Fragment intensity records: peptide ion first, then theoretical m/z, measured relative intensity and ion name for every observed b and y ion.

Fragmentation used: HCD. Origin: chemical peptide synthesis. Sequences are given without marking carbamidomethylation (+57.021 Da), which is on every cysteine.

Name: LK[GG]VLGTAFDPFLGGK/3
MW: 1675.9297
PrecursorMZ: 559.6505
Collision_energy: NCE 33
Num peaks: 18
147.113 2 y1
204.134 2 y2
261.156 17 y3
309.684 27 y6++
356.229 5 b2
367.198 3 y7++
374.240 17 y4
455.298 8 b3
521.308 14 y5
568.382 6 b4
618.361 100 y6
625.403 6 b5
726.451 13 b6
733.388 30 y7
797.488 22 b7
880.456 20 y8
951.493 4 y9
1059.583 2 b9

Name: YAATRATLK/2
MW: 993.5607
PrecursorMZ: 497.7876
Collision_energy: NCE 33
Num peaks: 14
147.113 55 y1
235.108 41 b2
260.197 11 y2
306.145 5 b3
368.193 5 b7++
380.737 12 y7++
416.256 21 y8++
563.294 4 b5
588.383 4 y5
689.430 19 y6
735.378 32 b7
760.468 100 y7
831.505 69 y8
848.462 37 b8

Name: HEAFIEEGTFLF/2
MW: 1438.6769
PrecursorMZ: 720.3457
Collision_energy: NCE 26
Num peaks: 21
166.086 22 y1
267.109 3 b2
279.170 53 y2
338.146 2 b3
364.174 2 b6++
426.239 6 y3
428.695 9 b7++
457.206 10 b8++
485.214 15 b4
507.730 30 b9++
581.264 8 b10++
598.298 19 b5
637.806 7 b11++
713.350 3 y6
727.341 21 b6
842.393 3 y7
856.384 18 b7
913.405 15 b8
1014.453 64 b9
1161.521 100 b10
1274.605 16 b11

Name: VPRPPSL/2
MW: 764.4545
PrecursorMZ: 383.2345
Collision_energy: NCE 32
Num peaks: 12
132.102 12 y1
197.128 1 b2
219.134 1 y2
225.645 3 b4++
316.187 6 y3
333.700 26 y6++
353.230 4 b3
413.239 35 y4
450.282 2 b4
569.341 18 y5
634.367 3 b6
666.393 100 y6

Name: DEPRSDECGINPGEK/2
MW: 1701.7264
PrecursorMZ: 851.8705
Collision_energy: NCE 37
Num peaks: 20
147.113 11 y1
245.077 3 b2
276.155 9 y2
333.177 16 y3
430.230 100 y4
498.231 3 b4
544.273 14 y5
585.263 7 b5
700.290 12 b6
714.378 2 y7
729.836 25 y13++
794.357 8 y14++
829.332 8 b7
989.363 4 b8
1003.451 3 y9
1046.384 24 b9
1159.468 22 b10
1205.510 3 y11
1273.511 41 b11
1427.586 2 b13

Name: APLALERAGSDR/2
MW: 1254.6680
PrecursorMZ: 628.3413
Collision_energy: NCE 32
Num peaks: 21
169.097 22 b2
175.119 100 y1
282.181 31 b3
290.146 1 y2
331.172 14 y6++
353.218 19 b4
377.178 2 y3
395.694 2 y7++
434.199 7 y4
452.236 2 y8++
466.302 6 b5
487.754 9 y9++
505.237 19 y5
544.296 7 y10++
592.823 21 y11++
595.345 7 b6
661.338 5 y6
751.446 8 b7
903.464 1 y8
966.537 2 b10
1081.564 86 b11

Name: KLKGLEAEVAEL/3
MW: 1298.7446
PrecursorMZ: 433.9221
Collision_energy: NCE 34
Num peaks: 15
132.102 100 y1
242.186 5 b2
261.145 3 y2
335.218 2 b6++
370.281 4 b3
370.737 7 b7++
435.258 26 b8++
484.792 13 b9++
520.311 2 b10++
540.387 5 b5
669.429 8 b6
740.466 12 b7
869.509 34 b8
968.578 7 b9
1039.615 5 b10

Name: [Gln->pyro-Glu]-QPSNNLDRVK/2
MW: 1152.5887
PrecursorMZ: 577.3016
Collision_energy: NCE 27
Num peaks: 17
147.113 58 y1
209.092 24 b2
246.181 25 y2
402.282 98 y3
410.167 19 b4
429.743 16 y7++
454.715 39 b8++
473.259 69 y8++
517.309 72 y4
524.210 66 b5
630.393 61 y5
637.294 34 b6
744.436 52 y6
752.321 20 b7
908.422 67 b8
945.511 24 y8
1007.490 100 b9

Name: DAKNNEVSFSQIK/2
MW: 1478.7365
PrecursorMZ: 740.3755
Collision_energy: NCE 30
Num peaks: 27
147.113 36 y1
187.071 6 b2
260.197 31 y2
315.166 20 b3
388.255 9 y3
429.209 30 b4
475.287 39 y4
543.252 10 b5
546.751 4 b10++
610.781 1 b11++
622.356 25 y5
647.344 100 y11++
667.323 4 b12++
672.295 18 b6
682.862 63 y12++
709.388 92 y6
771.363 20 b7
808.456 58 y7
858.395 8 b8
937.499 32 y8
1005.464 5 b9
1051.542 60 y9
1092.496 6 b10
1165.585 96 y10
1220.554 12 b11
1293.680 4 y11
1333.638 6 b12